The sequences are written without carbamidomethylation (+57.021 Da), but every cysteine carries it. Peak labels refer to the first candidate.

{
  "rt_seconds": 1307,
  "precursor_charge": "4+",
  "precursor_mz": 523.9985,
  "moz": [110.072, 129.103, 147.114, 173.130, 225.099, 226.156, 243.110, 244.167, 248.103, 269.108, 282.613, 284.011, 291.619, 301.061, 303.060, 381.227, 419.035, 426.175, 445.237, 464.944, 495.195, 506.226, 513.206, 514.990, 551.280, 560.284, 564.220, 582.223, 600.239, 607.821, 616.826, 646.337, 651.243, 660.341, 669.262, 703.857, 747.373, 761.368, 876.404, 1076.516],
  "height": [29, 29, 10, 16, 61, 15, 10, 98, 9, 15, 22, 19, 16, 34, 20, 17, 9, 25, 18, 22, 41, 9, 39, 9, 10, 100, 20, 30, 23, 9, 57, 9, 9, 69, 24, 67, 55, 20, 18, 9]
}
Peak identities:
147.114: y1
244.167: y2
381.227: y3
761.368: y6
445.237: y7^2
560.284: y9^2
616.826: y10^2
660.341: y11^2
703.857: y12^2
747.373: y13^2
225.099: b2
426.175: b4
513.206: b5
600.239: b6
129.103: y1-H2O
226.156: y2-H2O
551.280: y9-H2O^2
607.821: y10-H2O^2
495.195: b5-H2O
248.103: b5-H2O^2
582.223: b6-H2O
291.619: b6-H2O^2
669.262: b7-H2O
110.072: H immonium
First choice: SHSNSSSSSLTEKDQHHPK (confidence 99%)
Modifications: none
Chemical formula: C84H133N29O34
Explained intensity: 78%
Protein match: Protein FAM76B (FAM76B, Q5HYJ3)
Neutral mass: 2091.965 Da

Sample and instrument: Taxon: Homo sapiens. Fragmentation by HCD.